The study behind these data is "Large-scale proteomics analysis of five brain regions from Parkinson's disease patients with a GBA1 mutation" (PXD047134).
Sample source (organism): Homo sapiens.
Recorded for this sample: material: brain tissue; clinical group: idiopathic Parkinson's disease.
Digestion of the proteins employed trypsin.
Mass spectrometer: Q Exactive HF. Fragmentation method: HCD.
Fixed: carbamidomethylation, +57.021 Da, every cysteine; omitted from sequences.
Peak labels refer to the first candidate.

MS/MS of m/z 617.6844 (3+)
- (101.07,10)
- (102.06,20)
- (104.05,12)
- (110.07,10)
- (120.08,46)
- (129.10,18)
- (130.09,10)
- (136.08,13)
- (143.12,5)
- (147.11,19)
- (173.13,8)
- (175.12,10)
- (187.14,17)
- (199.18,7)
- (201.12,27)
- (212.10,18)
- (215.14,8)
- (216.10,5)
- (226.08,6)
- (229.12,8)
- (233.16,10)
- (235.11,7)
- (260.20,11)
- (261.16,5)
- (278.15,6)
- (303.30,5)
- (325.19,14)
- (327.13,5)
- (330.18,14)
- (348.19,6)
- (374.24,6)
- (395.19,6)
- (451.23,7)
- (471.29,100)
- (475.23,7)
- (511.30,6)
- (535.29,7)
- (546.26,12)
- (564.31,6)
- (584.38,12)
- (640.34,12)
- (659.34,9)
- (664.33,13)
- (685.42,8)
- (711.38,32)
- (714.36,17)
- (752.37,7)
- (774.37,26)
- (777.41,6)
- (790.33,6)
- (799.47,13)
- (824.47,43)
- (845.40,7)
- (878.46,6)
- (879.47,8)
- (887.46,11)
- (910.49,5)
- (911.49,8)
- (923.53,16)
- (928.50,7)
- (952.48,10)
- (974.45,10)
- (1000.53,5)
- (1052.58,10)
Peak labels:
mz,ion
147.11,y1
260.20,y2
471.29,y4
584.38,y5
685.42,y6
799.47,y7
928.50,y8
261.16,b2
511.30,b4
640.34,b5
711.38,b6
824.47,b7
923.53,b8
1052.58,b9
129.10,y1-H2O
130.09,y1-NH3
910.49,y8-H2O
911.49,y8-NH3
233.16,a2
187.14,internal TI-CO
201.12,internal VE-CO
212.10,internal PN
215.14,internal TI
216.10,internal NT
229.12,internal VE
325.19,internal IPN
451.23,internal LHEA
102.06,E immonium
110.07,H immonium
120.08,F immonium
Match: FILHEALVENTIPNIK
Match probability: 0.99
Not ruled out: none in contention
Explained intensity: 64%; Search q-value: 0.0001; Protein match: Opioid growth factor receptor-like protein 1 (OGFRL1, Q5TC84); Organism: Homo sapiens; Stretches of unproven order: F1-I2, L3-H4, P13-N14
Apparently also in the isolation window: FSLIDLAGNER [z=2] - y1 175.12, b2 235.11, b3 348.19, y4 475.23, y5 546.26, y6 659.34, y7 774.37, y8 887.46